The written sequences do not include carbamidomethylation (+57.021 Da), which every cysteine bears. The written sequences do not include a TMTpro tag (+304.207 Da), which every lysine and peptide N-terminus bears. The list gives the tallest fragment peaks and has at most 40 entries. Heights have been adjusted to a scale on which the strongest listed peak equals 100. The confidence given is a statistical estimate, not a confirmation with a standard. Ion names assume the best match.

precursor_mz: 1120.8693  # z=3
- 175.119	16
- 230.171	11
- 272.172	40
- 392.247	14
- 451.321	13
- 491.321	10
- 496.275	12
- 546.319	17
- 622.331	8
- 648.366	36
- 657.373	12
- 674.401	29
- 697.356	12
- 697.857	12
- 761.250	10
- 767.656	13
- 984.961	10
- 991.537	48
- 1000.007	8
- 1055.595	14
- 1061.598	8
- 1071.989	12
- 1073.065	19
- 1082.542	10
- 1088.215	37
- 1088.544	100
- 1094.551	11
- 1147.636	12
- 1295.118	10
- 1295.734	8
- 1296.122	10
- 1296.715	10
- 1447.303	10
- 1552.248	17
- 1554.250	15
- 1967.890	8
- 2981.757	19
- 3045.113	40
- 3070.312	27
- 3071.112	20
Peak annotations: y_1 = 175.119, b_1 = 392.247, y_12-H3PO4++ = 648.366, y_6-NH3 = 657.373, y_6 = 674.401, y_12++ = 697.356, y_12++ isotope = 697.857, y_18-H3PO4++ = 984.961, prec-H3PO4+++ = 1088.215, prec-H3PO4+++ isotope = 1088.544, b_23-H3PO4++ = 1295.118, y_12-H3PO4 = 1295.734, b_17 = 1967.890
Best candidate: SSEAAGSSSLISHCSSDPADRLS(ph)PFLAAR
ID confidence: 60%
Lower-ranked matches: another sequence or form (confidence 40%)

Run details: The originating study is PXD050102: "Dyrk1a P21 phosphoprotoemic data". The sample was sourced from Mus musculus. The sample: material: whole brain; time: postnatal day 21; extract: phosphopeptide immunoaffinity enrichment. Proteins were cut into peptides with trypsin. Instrument: Orbitrap Fusion; fragmentation: HCD.